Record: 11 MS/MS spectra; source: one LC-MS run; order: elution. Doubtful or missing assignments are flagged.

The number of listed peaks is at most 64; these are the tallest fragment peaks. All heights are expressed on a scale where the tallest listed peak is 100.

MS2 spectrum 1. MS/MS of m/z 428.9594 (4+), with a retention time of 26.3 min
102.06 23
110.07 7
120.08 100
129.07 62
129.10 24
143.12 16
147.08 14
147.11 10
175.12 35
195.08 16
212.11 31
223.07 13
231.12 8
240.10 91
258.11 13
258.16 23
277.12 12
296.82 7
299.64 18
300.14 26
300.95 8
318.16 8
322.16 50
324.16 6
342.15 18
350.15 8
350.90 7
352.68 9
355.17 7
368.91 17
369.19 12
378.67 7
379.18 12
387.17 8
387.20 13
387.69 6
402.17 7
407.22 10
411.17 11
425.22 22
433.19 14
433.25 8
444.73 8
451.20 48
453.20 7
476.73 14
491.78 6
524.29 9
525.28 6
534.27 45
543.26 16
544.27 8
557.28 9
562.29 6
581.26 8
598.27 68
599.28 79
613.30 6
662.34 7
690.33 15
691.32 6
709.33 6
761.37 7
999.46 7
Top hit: REGEAFAPGANPM[Oxidation]HGR (prob. 90%)
Calculated monoisotopic mass: 1711.7849 Da | Precursor error: +13.8 ppm | Explained intensity: 31% | Bond coverage: 5 of 15 | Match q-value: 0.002 | Observed mass: 1711.808 Da | Stretches of unproven order: R1-A5, P8-N11, P12-G15
Peak annotations:
102.06 → immonium E
110.07 → immonium H
120.08 → immonium F
175.12 → y1
240.10 → internal-GEA-H2O
258.11 → internal-GEA
258.16 → a2
318.16 → y9+++
387.20 → internal-AFAP
476.73 → y9++
543.26 → b5
613.30 → y5
662.34 → a6
690.33 → b6
761.37 → b7

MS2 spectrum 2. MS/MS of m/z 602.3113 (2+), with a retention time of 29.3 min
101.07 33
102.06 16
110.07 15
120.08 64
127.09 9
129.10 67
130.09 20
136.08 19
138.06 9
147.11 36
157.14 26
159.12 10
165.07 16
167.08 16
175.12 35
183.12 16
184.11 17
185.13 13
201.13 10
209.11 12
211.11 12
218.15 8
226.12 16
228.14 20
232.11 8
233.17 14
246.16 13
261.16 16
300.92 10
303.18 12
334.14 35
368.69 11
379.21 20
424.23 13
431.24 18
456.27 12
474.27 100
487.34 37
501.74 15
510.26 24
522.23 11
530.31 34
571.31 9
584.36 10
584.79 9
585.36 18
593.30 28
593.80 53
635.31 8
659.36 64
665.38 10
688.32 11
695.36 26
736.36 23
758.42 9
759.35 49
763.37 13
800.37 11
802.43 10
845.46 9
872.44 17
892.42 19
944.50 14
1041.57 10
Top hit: QMAAHLQYNK (prob. 60%)
Observed mass: 1202.608 Da
Peak annotations:
101.07 → a1
110.07 → immonium H
130.09 → y1-NH3
136.08 → immonium Y
147.11 → y1
232.11 → a2
424.23 → y3
593.30 → prec-H2O++
802.43 → y6
944.50 → y8

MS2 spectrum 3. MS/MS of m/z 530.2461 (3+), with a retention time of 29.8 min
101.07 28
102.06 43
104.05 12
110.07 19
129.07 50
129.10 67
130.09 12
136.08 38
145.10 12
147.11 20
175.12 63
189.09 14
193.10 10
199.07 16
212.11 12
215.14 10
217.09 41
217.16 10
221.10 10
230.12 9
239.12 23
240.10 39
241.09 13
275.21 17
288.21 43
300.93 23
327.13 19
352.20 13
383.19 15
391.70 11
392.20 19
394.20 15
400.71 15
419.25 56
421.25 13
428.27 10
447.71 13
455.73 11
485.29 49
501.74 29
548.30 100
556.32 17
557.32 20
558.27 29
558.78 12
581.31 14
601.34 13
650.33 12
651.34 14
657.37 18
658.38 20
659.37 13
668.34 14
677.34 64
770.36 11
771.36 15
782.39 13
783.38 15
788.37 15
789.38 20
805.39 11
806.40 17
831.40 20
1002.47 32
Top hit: EQSEIGNDDYYKK (prob. 90%)
Calculated monoisotopic mass: 1587.7053 Da | Precursor error: +7.0 ppm | Explained intensity: 28% | Bond coverage: 5 of 12 | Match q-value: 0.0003 | Observed mass: 1587.716 Da | Stretches of unproven order: E1-I5, G6-N7
Peak annotations:
101.07 → immonium Q
102.06 → a1
129.10 → y1-H2O
130.09 → y1-NH3
136.08 → immonium Y
147.11 → y1
230.12 → a2
240.10 → b2-H2O
241.09 → b2-NH3
275.21 → y2
327.13 → b3-H2O
421.25 → y3-NH3
501.74 → y8++
601.34 → y4
831.40 → y6
1002.47 → y8
Probable co-eluting peptide: LTHTQSNQEEMLR, 3+, precursor 529.60. Ions: y1 175.12, b2 215.14, y2 288.21, b3 352.20, y3 419.25, y4 548.30, b5 581.31, b6 668.34, y5 677.34, b7 782.39

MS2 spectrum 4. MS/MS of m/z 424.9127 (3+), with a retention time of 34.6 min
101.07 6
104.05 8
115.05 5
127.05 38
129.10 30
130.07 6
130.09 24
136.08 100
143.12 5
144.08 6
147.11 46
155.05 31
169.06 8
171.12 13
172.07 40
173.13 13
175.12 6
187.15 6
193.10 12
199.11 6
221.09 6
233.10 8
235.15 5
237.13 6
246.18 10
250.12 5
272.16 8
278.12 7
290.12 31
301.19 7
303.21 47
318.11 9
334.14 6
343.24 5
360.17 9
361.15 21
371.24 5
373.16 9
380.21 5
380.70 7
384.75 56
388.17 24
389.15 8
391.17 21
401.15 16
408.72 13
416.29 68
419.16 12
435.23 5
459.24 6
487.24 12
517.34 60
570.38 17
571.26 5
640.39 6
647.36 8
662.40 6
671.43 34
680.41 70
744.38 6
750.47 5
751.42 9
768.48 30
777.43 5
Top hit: QGGYVPTIRPGK (prob. 90%)
Calculated monoisotopic mass: 1271.6986 Da | Precursor error: +13.8 ppm | Explained intensity: 37% | Bond coverage: 5 of 11 | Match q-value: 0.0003 | Observed mass: 1271.716 Da | Stretches of unproven order: Q1-V5, I8-R9, P10-G11
Peak annotations:
101.07 → a1
129.10 → y1-H2O
130.09 → y1-NH3
136.08 → immonium Y
147.11 → y1
169.06 → b2-NH3
278.12 → internal-GGY
301.19 → y3
384.75 → y7++
388.17 → b4-H2O
389.15 → b4-NH3
487.24 → b5-H2O
570.38 → y5
671.43 → y6
750.47 → y7-H2O
768.48 → y7

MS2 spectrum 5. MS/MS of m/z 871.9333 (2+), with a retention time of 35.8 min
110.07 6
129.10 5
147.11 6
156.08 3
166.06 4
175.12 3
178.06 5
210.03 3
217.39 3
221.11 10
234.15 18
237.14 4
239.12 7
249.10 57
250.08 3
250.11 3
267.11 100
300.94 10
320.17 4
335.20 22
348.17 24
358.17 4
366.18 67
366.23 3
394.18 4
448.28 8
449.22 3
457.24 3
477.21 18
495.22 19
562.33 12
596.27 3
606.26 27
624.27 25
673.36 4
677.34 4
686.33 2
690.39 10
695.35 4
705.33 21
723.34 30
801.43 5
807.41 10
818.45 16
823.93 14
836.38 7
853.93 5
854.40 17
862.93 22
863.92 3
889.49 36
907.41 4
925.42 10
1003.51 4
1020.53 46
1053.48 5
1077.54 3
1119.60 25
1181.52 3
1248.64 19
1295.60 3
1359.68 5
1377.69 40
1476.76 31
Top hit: EHVEEVMAQQNLTSK (prob. 99%)
Calculated monoisotopic mass: 1741.8305 Da | Precursor error: +12.4 ppm | Explained intensity: 87% | Bond coverage: 14 of 14 | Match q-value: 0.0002 | Observed mass: 1741.852 Da | Stretches of unproven order: none
Peak annotations:
110.07 → immonium H
129.10 → y1-H2O
147.11 → y1
234.15 → y2
237.14 → internal-HV
239.12 → a2
249.10 → b2-H2O
267.11 → b2
335.20 → y3
348.17 → b3-H2O
358.17 → internal-VEE
366.18 → b3
448.28 → y4
457.24 → internal-VEEV
477.21 → b4-H2O
495.22 → b4
562.33 → y5
596.27 → a5
606.26 → b5-H2O
624.27 → b5
673.36 → y6-NH3
690.39 → y6
695.35 → a6
705.33 → b6-H2O
723.34 → b6
801.43 → y7-NH3
807.41 → y14++
818.45 → y7
836.38 → b7-H2O
862.93 → prec-H2O++
889.49 → y8
907.41 → b8-H2O
925.42 → b8
1003.51 → y9-NH3
1020.53 → y9
1053.48 → b9
1119.60 → y10
1248.64 → y11
1295.60 → b11
1359.68 → y12-H2O
1377.69 → y12
1476.76 → y13

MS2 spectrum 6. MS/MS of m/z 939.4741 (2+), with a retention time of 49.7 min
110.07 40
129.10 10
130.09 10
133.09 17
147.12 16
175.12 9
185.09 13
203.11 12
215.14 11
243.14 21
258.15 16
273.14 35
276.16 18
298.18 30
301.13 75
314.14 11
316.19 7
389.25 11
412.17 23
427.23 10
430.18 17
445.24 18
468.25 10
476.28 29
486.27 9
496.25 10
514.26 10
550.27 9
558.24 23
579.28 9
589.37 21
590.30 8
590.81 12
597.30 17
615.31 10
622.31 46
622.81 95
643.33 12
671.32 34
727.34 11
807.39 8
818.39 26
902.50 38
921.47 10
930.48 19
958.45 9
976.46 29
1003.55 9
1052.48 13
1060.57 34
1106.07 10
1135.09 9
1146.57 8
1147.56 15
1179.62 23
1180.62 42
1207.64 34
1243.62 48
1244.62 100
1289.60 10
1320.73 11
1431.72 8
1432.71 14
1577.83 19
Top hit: HYEQLFGTPTDISIEK (prob. 90%)
Calculated monoisotopic mass: 1876.9207 Da | Precursor error: +6.9 ppm | Explained intensity: 51% | Bond coverage: 12 of 15 | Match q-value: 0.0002 | Observed mass: 1876.934 Da | Stretches of unproven order: H1-Y2, P9-D11
Peak annotations:
110.07 → immonium H
129.10 → y1-H2O
130.09 → y1-NH3
147.12 → y1
215.14 → internal-IE-CO
243.14 → internal-IE
258.15 → y2-H2O
273.14 → a2
276.16 → y2
301.13 → b2
314.14 → internal-PTD
389.25 → y3
412.17 → b3-H2O
427.23 → internal-PTDI
430.18 → b3
476.28 → y4
514.26 → internal-PTDIS
558.24 → b4
589.37 → y5
643.33 → a5
671.32 → b5
818.39 → b6
902.50 → y8
930.48 → prec-H2O++
958.45 → b8-H2O
976.46 → b8
1003.55 → y9
1060.57 → y10
1207.64 → y11
1289.60 → b11
1320.73 → y12
1577.83 → y14
Probable co-eluting peptide: TTLESTPPELAADIM[Oxidation]DR, 2+, precursor 938.47. Ions: y1 175.12, b2 203.11, b3 316.19, b4 445.24, y4 550.27, y11 1243.62

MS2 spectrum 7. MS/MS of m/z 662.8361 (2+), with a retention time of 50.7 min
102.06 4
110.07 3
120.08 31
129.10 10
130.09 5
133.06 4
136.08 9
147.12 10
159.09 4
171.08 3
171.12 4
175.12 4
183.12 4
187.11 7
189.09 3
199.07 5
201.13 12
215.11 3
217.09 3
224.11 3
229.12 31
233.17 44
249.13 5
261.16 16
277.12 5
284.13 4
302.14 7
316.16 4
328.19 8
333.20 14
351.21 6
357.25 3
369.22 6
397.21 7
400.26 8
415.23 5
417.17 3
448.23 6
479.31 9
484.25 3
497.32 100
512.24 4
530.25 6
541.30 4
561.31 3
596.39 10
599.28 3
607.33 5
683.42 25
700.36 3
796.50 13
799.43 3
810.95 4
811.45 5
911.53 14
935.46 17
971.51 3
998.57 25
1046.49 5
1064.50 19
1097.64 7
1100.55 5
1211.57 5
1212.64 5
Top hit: LFEGSETLDWK (prob. 99%)
Calculated monoisotopic mass: 1323.6347 Da | Precursor error: +17.3 ppm | Explained intensity: 31% | Bond coverage: 7 of 10 | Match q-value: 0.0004 | Observed mass: 1323.658 Da | Stretches of unproven order: G4-T7
Peak annotations:
102.06 → immonium E
120.08 → immonium F
129.10 → y1-H2O
130.09 → y1-NH3
147.12 → y1
159.09 → immonium W
233.17 → a2
261.16 → b2
333.20 → y2
448.23 → y3
561.31 → y4
935.46 → y8
1046.49 → y9-H2O
1064.50 → y9
1211.57 → y10
Probable co-eluting peptide: LDVSDLSVPPGVK, 2+, precursor 663.37. Ions: b2 229.12, b3 328.19, y4 400.26, b4 415.23, y5 497.32, b5 530.25, y6 596.39, y7 683.42, y8 796.50, y9 911.53, y10 998.57, y11 1097.64

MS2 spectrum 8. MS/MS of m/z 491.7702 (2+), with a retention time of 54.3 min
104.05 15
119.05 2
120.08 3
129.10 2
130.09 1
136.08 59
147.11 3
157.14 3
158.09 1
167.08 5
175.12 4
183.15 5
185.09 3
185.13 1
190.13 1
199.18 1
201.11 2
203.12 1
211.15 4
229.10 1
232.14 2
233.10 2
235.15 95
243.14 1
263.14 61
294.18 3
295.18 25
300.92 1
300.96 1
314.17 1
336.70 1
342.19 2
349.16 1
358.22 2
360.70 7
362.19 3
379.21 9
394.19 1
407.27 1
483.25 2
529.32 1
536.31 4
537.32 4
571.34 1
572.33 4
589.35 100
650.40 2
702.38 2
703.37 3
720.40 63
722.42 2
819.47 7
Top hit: YVMPLFGR (prob. 99%)
Calculated monoisotopic mass: 981.5106 Da | Precursor error: +15.5 ppm | Explained intensity: 90% | Bond coverage: 6 of 7 | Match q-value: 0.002 | Observed mass: 981.526 Da | Stretches of unproven order: P4-L5
Peak annotations:
104.05 → immonium M
120.08 → immonium F
136.08 → immonium Y
158.09 → y1-NH3
175.12 → y1
183.15 → internal-PL-CO
201.11 → internal-MP-CO
211.15 → internal-PL
229.10 → internal-MP
232.14 → y2
235.15 → a2
263.14 → b2
295.18 → y5++
342.19 → internal-MPL
358.22 → internal-PLF
360.70 → y6++
362.19 → y3-NH3
379.21 → y3
394.19 → b3
483.25 → prec-NH3++
572.33 → y5-NH3
589.35 → y5
703.37 → y6-NH3
720.40 → y6
819.47 → y7

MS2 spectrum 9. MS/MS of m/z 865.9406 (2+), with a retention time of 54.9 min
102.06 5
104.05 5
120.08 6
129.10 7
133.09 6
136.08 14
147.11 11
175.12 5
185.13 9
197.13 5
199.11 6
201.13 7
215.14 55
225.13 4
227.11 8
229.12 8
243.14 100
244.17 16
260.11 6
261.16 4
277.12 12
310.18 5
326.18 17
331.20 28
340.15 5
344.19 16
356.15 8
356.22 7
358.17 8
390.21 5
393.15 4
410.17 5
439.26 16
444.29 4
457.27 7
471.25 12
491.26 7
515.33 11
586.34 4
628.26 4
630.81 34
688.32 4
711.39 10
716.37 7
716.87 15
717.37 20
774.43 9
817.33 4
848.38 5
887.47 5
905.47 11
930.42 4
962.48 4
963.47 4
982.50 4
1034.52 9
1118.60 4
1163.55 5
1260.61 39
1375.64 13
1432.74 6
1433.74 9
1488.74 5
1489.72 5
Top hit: LEIDPEEMC[Carbamidomethyl]VAISPK (prob. 90%)
Calculated monoisotopic mass: 1729.8267 Da | Precursor error: +23.1 ppm | Explained intensity: 68% | Bond coverage: 12 of 14 | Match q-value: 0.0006 | Observed mass: 1729.867 Da | Stretches of unproven order: L1-E2, C9-V10
Peak annotations:
102.06 → immonium E
104.05 → immonium M
129.10 → y1-H2O
147.11 → y1
185.13 → internal-AI
199.11 → internal-PE-CO
201.13 → internal-IS
215.14 → a2
225.13 → b2-H2O
227.11 → internal-PE
229.12 → internal-ID
243.14 → b2
244.17 → y2
260.11 → internal-C[Carbamidomethyl]V
326.18 → internal-IDP
331.20 → y3
340.15 → internal-EID-H2O
356.15 → internal-PEE
356.22 → b3
358.17 → internal-EID
444.29 → y4
471.25 → b4
515.33 → y5
630.81 → y11++
688.32 → y12++
774.43 → y7
887.47 → y8-H2O
905.47 → y8
1034.52 → y9
1163.55 → y10
1260.61 → y11
1375.64 → y12
1488.74 → y13

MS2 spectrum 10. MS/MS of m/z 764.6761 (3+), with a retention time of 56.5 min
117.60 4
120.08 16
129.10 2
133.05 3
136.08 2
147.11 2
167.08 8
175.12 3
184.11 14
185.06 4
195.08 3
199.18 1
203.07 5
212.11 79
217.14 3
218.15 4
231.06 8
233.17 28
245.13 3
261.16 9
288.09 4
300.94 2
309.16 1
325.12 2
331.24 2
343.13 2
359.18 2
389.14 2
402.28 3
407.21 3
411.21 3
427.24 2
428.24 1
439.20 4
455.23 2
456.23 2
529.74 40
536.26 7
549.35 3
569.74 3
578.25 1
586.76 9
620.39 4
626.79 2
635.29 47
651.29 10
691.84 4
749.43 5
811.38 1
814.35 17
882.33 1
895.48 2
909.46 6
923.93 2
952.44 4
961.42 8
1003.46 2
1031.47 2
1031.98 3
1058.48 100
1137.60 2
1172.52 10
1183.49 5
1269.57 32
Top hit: DDGTGPEHWC[Carbamidomethyl]DLC[Carbamidomethyl]EAFAIAK (prob. 90%)
Calculated monoisotopic mass: 2290.9623 Da | Precursor error: +19.2 ppm | Explained intensity: 14% | Bond coverage: 12 of 19 | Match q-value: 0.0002 | Observed mass: 2291.006 Da | Stretches of unproven order: P6-L12
Peak annotations:
120.08 → immonium F
129.10 → y1-H2O
133.05 → immonium C(cam)
147.11 → y1
203.07 → a2
218.15 → y2
231.06 → b2
288.09 → b3
331.24 → y3
389.14 → b4
402.28 → y4
455.23 → y8++
549.35 → y5
620.39 → y6
749.43 → y7
909.46 → y8
923.93 → y15++
952.44 → y16++
1031.47 → y18++
1031.98 → y18++ isotope
Probable co-eluting peptide: FLPNPFYDETMR, 2+, precursor 765.37. Ions: y1 175.12, b2 261.16, y3 407.21, y4 536.26, y5 651.29, y6 814.35, y7 961.42, y8 1058.48, y9 1172.52, y10 1269.57

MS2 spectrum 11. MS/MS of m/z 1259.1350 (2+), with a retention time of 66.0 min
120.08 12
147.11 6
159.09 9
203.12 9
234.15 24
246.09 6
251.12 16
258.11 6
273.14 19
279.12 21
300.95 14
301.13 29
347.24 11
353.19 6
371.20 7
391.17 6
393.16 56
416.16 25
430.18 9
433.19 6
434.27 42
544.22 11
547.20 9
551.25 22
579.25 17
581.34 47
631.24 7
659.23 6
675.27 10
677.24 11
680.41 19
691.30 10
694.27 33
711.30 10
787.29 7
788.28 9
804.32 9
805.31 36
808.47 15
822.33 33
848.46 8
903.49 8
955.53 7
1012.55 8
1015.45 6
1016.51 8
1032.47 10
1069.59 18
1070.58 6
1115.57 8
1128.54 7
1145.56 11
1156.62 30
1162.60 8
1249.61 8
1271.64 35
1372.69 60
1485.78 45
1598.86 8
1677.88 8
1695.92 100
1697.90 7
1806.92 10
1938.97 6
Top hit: FMNWDQPILTDSGGFQVFSLSK (prob. 90%)
Calculated monoisotopic mass: 2516.2046 Da | Precursor error: +20.2 ppm | Explained intensity: 81% | Bond coverage: 19 of 21 | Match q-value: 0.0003 | Observed mass: 2516.255 Da | Stretches of unproven order: F1-M2
Peak annotations:
120.08 → immonium F
147.11 → y1
159.09 → immonium W
234.15 → y2
246.09 → internal-MN
251.12 → a2
273.14 → internal-NW-CO
279.12 → b2
301.13 → internal-NW
347.24 → y3
393.16 → b3
416.16 → internal-NWD
430.18 → internal-WDQ
434.27 → y4
544.22 → internal-NWDQ
547.20 → internal-MNWD
551.25 → a4
579.25 → b4
581.34 → y5
680.41 → y6
694.27 → b5
804.32 → b6-H2O
805.31 → b6-NH3
808.47 → y7
822.33 → b6
848.46 → y16++
903.49 → y17-H2O++
955.53 → y8
1015.45 → b8-NH3
1032.47 → b8
1069.59 → y10
1128.54 → b9-NH3
1145.56 → b9
1156.62 → y11
1271.64 → y12
1372.69 → y13
1485.78 → y14
1598.86 → y15
1695.92 → y16

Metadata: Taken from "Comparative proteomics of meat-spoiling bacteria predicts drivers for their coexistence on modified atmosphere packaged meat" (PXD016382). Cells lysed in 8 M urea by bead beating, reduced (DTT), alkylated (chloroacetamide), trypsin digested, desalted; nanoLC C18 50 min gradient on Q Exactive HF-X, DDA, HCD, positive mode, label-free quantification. Sample conditions: material: bacterial cells; medium: meat simulation medium; time: exponential growth phase. The digesting enzyme was trypsin. The mass spectrometer used was Q Exactive HF-X, with HCD as the fragmentation method.